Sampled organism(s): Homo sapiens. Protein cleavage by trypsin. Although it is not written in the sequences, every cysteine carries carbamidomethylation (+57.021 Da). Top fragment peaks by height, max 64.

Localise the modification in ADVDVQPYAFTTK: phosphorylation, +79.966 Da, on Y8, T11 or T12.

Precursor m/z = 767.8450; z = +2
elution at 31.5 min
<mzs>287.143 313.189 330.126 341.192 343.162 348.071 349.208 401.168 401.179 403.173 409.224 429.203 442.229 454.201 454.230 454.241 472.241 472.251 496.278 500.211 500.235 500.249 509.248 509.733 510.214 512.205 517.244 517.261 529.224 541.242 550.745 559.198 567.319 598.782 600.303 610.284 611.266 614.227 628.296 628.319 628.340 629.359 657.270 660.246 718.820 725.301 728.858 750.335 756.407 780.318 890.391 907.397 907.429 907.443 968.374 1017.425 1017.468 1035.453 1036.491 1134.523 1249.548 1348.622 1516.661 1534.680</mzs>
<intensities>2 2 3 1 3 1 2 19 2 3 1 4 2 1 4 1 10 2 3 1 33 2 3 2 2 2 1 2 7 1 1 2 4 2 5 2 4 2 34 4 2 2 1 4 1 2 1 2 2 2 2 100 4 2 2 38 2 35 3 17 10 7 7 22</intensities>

The modification is placed on Y8, which gives ADVDVQPY[Phospho]AFTTK. The ions y3 at 349.208, y4 at 496.278 and y5 at 567.319 fit Y8 and not T11. What is seen for y3 at 349.208, y4 at 496.278 and y5 at 567.319 fits Y8 and does not fit T12.

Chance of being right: 0.99
Peak identities: internal DVQ 343.16, y3 349.21, b4 401.17, internal VDVQ 442.23, y7++ 454.20, a5 472.24, y4 496.28, b5 500.24, internal PY[Phospho]AF 559.20, y5 567.32, a6 600.30, b6-H2O 610.28, b6-NH3 611.27, b6 628.30, internal PY[Phospho]AFT 660.25, y7 907.40, b8 968.37, y8 1035.45, y9 1134.52, y10 1249.55, y11 1348.62, precursor 1534.68